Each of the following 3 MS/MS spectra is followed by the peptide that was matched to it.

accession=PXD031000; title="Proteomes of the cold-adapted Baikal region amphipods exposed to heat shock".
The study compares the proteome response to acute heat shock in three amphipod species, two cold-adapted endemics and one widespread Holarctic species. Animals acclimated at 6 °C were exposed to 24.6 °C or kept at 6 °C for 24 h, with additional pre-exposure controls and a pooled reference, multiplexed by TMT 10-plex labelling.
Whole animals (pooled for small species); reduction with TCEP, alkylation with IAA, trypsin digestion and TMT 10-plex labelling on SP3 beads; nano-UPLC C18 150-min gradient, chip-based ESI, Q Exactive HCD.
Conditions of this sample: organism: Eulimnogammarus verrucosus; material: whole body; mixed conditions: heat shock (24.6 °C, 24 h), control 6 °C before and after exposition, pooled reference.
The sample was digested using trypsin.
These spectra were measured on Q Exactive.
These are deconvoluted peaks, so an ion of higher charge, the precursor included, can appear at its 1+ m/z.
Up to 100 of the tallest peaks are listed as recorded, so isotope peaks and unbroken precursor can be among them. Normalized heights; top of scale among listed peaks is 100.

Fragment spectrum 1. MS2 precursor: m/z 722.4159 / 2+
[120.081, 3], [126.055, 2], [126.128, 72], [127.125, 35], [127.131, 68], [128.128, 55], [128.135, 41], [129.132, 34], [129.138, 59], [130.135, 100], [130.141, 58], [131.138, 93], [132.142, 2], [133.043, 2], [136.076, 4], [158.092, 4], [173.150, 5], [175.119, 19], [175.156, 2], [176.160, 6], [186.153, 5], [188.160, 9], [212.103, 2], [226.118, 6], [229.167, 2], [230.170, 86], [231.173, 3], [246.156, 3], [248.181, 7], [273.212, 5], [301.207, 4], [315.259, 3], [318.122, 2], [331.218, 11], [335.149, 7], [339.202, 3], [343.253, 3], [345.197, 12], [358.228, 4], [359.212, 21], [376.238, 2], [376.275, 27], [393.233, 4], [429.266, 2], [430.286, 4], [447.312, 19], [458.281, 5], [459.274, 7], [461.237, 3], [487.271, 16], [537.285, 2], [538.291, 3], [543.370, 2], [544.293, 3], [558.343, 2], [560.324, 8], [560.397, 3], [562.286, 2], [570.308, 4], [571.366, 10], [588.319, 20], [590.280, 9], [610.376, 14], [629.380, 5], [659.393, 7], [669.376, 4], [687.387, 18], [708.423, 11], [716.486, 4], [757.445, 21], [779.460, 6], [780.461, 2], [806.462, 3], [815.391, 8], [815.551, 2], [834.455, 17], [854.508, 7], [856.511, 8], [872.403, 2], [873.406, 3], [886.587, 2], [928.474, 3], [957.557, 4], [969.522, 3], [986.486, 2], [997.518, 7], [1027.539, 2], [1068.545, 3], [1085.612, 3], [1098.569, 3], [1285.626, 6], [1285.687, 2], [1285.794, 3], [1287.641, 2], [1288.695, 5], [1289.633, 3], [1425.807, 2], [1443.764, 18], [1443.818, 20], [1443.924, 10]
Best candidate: (+229.16)-EQTVFYAK(+229.16)
Probability: 99%
Runners-up: none close
Measured neutral mass: 1442.817 Da
Order not fixed by the main ion series: none
Peak identities: imm(F) (120.081); reporter ion (126.128); reporter ion (127.125); reporter ion (127.131); reporter ion (128.128); reporter ion (128.135); reporter ion (129.132); reporter ion (129.138); reporter ion (130.135); reporter ion (130.141); reporter ion (131.138); reporter ion isotope (132.142); imm(Y) (136.076); cleaved tag (230.170); cleaved tag isotope (231.173); a1 (331.218); b1 (359.212); y1 (376.275); y2-17 (430.286); y2 (447.312); a2 (459.274); b2 (487.271); a3 (560.324); b3-18 (570.308); b3 (588.319); y3 (610.376); a4 (659.393); b4-18 (669.376); b4 (687.387); y4 (757.445); a5 (806.462); b5 (834.455); y5 (856.511); y6 (957.557); a6 (969.522); b6 (997.518); y7 (1085.612); prec (1443.818)

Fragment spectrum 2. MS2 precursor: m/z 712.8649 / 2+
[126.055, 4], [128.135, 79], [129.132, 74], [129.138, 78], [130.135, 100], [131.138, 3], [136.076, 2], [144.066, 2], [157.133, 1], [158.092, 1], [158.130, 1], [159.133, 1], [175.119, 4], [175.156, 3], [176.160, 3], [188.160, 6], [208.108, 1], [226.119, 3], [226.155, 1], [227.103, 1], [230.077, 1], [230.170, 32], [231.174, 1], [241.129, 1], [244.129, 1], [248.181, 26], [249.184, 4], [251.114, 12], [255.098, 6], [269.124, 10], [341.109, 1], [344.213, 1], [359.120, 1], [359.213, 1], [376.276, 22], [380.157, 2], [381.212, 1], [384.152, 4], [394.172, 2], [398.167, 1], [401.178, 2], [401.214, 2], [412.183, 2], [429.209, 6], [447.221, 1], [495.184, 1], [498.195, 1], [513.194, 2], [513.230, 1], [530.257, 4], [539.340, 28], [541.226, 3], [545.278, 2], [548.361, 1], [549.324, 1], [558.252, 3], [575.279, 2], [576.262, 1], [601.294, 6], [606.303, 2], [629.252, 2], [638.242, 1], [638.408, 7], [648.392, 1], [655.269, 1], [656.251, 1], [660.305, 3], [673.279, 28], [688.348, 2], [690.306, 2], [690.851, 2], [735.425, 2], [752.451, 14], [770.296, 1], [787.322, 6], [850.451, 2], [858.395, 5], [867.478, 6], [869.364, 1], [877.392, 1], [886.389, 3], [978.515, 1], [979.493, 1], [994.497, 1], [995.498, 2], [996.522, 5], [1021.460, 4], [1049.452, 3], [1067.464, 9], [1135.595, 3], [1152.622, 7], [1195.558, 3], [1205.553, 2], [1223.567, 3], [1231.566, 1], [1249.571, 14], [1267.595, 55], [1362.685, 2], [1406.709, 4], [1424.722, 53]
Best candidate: (+42.01)-TEREDNVYK(+229.16)
Probability: 99%
Runners-up: none close
Measured neutral mass: 1423.715 Da
Order not fixed by the main ion series: none
Peak identities: reporter ion (128.135); reporter ion (129.132); reporter ion (129.138); reporter ion (130.135); reporter ion (131.138); imm(Y) (136.076); b1 (144.066); cleaved tag (230.170); cleaved tag isotope (231.174); b2-18 (255.098); internal EDN-18 (341.109); internal EDN (359.120); y1 (376.276); internal RED (401.178); a3 (401.214); b3-17 (412.183); b3 (429.209); a4 (530.257); y2 (539.340); b4-17 (541.226); b4 (558.252); y3 (638.408); b5-18 (655.269); b5-17 (656.251); b5 (673.279); y4-17 (735.425); y4 (752.451); b6-17 (770.296); b6 (787.322); y5-17 (850.451); a7 (858.395); y5 (867.478); b7-17 (869.364); b7 (886.389); y6-18 (978.515); y6-17 (979.493); y6 (996.522); a8 (1021.460); b8 (1049.452); y7-17 (1135.595); y7 (1152.622); prec (1424.722)

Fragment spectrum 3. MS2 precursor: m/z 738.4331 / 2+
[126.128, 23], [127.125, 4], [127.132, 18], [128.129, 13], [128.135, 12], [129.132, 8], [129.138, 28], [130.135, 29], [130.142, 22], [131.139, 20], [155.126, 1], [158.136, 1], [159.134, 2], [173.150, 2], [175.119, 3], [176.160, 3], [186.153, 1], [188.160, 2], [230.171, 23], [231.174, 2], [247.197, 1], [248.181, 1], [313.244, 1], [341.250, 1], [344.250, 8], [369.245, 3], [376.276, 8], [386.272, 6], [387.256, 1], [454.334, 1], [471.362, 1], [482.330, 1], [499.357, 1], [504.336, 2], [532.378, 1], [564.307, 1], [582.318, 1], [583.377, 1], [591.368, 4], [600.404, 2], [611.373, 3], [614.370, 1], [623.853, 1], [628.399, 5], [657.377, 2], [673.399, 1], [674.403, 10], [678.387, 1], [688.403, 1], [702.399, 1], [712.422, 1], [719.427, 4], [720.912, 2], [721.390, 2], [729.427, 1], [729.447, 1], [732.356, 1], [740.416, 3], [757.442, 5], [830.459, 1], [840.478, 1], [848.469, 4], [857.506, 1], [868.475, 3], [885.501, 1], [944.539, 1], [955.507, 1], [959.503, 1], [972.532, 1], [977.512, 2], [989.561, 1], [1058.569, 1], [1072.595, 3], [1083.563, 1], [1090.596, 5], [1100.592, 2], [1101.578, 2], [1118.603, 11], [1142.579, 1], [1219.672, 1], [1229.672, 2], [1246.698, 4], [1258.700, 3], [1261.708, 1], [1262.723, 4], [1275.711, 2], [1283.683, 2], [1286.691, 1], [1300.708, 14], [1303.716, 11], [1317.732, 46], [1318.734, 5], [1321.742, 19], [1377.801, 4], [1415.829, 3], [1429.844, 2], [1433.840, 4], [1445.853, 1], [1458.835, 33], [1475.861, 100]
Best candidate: (+229.16)-RLEEQSQK(+229.16)
Probability: 99%
Runners-up: none close
Measured neutral mass: 1474.852 Da
Order not fixed by the main ion series: none
Peak identities: reporter ion (126.128); reporter ion (127.125); reporter ion (127.132); reporter ion (128.129); reporter ion (128.135); reporter ion (129.132); reporter ion (129.138); reporter ion (130.135); reporter ion (130.142); reporter ion (131.139); cleaved tag (230.171); cleaved tag isotope (231.174); y1 (376.276); b1 (386.272); a2 (471.362); b2-17 (482.330); b2 (499.357); y2 (504.336); y3 (591.368); a3 (600.404); b3-17 (611.373); b3 (628.399); y4-17 (702.399); y4 (719.427); prec-18^2+ (729.427); a4 (729.447); b4-17 (740.416); b4 (757.442); y5-18 (830.459); y5 (848.469); a5 (857.506); b5-17 (868.475); b5 (885.501); a6 (944.539); b6-17 (955.507); y6-18 (959.503); b6 (972.532); y6 (977.512); y7-18 (1072.595); b7-17 (1083.563); y7 (1090.596); b7 (1100.592); prec (1475.861)